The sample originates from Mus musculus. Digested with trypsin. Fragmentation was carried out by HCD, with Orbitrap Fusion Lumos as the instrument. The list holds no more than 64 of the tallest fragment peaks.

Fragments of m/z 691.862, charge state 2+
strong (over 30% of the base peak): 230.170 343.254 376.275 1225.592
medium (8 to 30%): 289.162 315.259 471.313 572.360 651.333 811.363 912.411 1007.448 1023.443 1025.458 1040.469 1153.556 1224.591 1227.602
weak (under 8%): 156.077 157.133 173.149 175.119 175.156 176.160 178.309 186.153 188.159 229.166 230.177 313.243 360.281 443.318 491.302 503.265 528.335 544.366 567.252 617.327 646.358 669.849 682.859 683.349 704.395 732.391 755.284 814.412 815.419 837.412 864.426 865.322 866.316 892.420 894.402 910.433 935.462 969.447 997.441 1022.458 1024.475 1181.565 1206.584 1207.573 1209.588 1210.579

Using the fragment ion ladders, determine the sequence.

With a charge of 2+, the precursor at m/z 691.862 amounts to 1381.709 Da as a neutral molecule.

y ladder as read from the C-terminus, with water plus a proton (19.018) as the base:
y1 376.275: +357.257 = K(+229.16)
y2 491.302: +115.027 = D
y3 651.333: +160.031 = C(+57.02)
y4 811.363: +160.030 = C(+57.02)
y5 912.411: +101.048 = T
y6 1040.469: +128.058 = Q
Interval from the last y ion to the full peptide (MH+): 342.25 = L/I with the terminal +229.16

b ladder as read from the N-terminus, with a proton (1.007) as the base:
b1 343.254: +342.247 = L/I with the terminal +229.16
b2 471.313: +128.059 = Q
b3 572.360: +101.047 = T
b4 732.391: +160.031 = C(+57.02)
b5 892.420: +160.029 = C(+57.02)
b6 1007.448: +115.028 = D
Gap between the last b ion and the whole peptide (MH+, less water): 357.26 = K(+229.16)

matched_peptide = [TMT6plex]-LQTC[Carbamidomethyl]C[Carbamidomethyl]DK[TMT6plex]; calculated_mass = 1381.710 Da. These steps cannot tell L from I.

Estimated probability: 0.99
Annotation:
m/z 230.17: cleaved tag
m/z 376.28: y1
m/z 343.25: b1
m/z 1007.45: b6
m/z 315.26: a1
m/z 471.31: b2
m/z 912.41: y5
m/z 1040.47: y6
m/z 811.36: y4
m/z 651.33: y3
m/z 1023.44: y6-NH3
m/z 572.36: b3
m/z 491.30: y2
m/z 732.39: b4
m/z 443.32: a2
m/z 704.40: a4
m/z 544.37: a3
m/z 683.35: precursor-NH3²⁺
m/z 864.43: a5
m/z 1022.46: y6-H2O
m/z 892.42: b5
m/z 894.40: y5-H2O
m/z 682.86: precursor-H2O²⁺